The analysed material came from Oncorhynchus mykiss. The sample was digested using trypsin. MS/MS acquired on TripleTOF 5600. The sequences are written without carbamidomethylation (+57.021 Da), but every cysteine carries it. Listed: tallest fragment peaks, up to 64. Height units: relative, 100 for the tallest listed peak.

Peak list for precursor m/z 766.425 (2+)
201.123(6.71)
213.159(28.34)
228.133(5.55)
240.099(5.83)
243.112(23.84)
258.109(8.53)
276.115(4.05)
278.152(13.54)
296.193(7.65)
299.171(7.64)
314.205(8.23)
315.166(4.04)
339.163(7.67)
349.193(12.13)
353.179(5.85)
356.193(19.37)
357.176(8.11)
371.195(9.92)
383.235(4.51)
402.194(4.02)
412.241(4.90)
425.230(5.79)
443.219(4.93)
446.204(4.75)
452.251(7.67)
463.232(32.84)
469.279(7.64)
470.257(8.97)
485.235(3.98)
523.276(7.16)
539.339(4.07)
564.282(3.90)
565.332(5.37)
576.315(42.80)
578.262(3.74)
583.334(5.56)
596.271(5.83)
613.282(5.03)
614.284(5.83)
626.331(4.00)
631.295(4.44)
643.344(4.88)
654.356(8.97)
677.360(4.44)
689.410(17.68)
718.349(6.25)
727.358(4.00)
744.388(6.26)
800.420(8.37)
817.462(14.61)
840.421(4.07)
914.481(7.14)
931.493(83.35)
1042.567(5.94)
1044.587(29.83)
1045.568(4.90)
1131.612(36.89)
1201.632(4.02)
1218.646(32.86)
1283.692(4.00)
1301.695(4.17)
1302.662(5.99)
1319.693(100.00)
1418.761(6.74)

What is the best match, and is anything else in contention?
- IVTSSINQIINAMK, probability 99%

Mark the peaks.
278.152 is y2, 349.193 is y3, 463.232 is y4, 576.315 is y5, 817.462 is y7, 931.493 is y8, 1044.587 is y9, 1131.612 is y10, 1218.646 is y11, 1319.693 is y12, 1418.761 is y13, 213.159 is b2, 314.205 is b3, 446.204 is y4-NH3, 914.481 is y8-NH3, 1201.632 is y11-NH3, 1301.695 is y12-H2O, 1302.662 is y12-NH3, 296.193 is b3-H2O, 470.257 is b5-H2O, 201.123 is int(VT), 228.133 is int(IN), 299.171 is int(INA), 315.166 is int(SIN), 356.193 is int(INQ), 402.194 is int(SSIN), 469.279 is int(INQI)